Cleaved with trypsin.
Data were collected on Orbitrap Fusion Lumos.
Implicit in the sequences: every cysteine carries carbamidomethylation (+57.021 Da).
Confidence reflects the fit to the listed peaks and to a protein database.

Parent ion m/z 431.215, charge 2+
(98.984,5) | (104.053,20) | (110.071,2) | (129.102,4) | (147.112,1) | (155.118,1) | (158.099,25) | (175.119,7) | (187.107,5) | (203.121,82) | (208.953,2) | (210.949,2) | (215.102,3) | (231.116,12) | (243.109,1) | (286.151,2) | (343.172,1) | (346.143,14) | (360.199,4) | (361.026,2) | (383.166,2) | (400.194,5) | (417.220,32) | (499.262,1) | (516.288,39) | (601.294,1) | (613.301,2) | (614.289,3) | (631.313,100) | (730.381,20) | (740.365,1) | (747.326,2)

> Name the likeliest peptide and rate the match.
* MVDVGGQR | almost certain

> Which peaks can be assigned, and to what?
631.313 y(6), 203.121 a(2), 516.288 y(5), 417.220 y(4), 730.381 y(7), 104.053 Imm-M, 346.143 b(3), 231.116 b(2), 175.119 y(1), 187.107 int VD-CO, 400.194 y(4)-NH3, 360.199 y(3), 614.289 y(6)-NH3, 215.102 int VD, 613.301 y(6)-H2O, 286.151 y(2)-NH3, 343.172 y(3)-NH3, 499.262 y(5)-NH3, 243.109 int GGQ

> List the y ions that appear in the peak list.
y1, y3, y4, y5, y6 and y7.

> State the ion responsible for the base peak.
m/z 631.313 is due to y(6), that is, the last 6 residues (DVGGQR), charge 1+.

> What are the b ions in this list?
b2 and b3.

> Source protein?
Guanine nucleotide-binding protein G(z) subunit alpha (GNAZ, P19086), residues 199 to 206; number of other genes with the same peptide: 5.